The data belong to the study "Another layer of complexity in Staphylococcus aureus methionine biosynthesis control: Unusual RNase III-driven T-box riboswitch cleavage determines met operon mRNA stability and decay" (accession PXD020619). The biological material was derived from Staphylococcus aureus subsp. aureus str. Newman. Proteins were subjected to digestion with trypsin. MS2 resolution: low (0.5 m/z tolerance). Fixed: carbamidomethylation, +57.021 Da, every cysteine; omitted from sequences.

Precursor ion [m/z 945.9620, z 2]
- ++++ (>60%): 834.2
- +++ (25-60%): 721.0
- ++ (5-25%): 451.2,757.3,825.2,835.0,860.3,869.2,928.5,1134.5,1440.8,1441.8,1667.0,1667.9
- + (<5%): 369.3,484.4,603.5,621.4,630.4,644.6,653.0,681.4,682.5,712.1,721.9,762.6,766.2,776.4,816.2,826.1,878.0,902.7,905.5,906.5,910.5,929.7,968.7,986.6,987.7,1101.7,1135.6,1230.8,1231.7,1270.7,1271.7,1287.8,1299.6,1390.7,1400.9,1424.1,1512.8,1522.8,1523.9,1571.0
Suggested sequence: SHPEPIEDNDK[Label:13C(6)15N(2)]HDTIK[Label:13C(6)15N(2)] (0.99)
PTMs: a heavy SILAC label on K11 and a heavy SILAC label on K16
Mass error: +0.2 ppm
Explained intensity: 72%
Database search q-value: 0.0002
Measured neutral mass: 1889.909 Da
Residues the ladder does not order: P3-E4, P5-I6, N9-D10, T14-I15
Peak identities: 834.2 -> y14++, 721.0 -> y12++, 825.2 -> y14-H2O++, 869.2 -> b15++, 1440.8 -> y12, 1667.0 -> y14, 1667.9 -> y14 M+1, 451.2 -> b4, 1441.8 -> y12 M+1, 1134.5 -> b10, 1101.7 -> y9, 1270.7 -> b11, 1230.8 -> y10, 986.6 -> y8, 1135.6 -> b10 M+1, 902.7 -> y15++, 712.1 -> y12-H2O++, 621.4 -> y5, 905.5 -> b8, 987.7 -> y8 M+1, 369.3 -> y3, 484.4 -> y4, 1271.7 -> b11 M+1, 1231.7 -> y10 M+1